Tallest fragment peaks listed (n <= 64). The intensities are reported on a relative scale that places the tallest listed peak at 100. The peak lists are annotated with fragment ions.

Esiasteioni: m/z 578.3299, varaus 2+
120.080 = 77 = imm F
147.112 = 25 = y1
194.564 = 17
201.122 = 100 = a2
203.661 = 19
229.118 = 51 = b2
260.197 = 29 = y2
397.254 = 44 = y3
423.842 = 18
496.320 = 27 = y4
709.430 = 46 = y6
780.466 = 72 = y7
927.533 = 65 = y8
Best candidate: DLFANVVHIK - confident, 99%
PTMs: none
Elemental formula: C54H86N14O14
Monoisotopic mass: 1154.6448 Da
Share of listed intensity explained: 91%
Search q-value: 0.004
Protein's organism: Caenorhabditis elegans
Order taken from the database: D1-L2, N5-V6

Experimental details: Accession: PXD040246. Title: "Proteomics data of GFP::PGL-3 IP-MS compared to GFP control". Species sampled: Caenorhabditis elegans. Sample details: material: embryos; treatment: heat stress (26 °C); extract: GFP-Trap immunoprecipitation. Protease used: trypsin. Mass spectrometer: Orbitrap Exploris 480. Fragmentation method: HCD.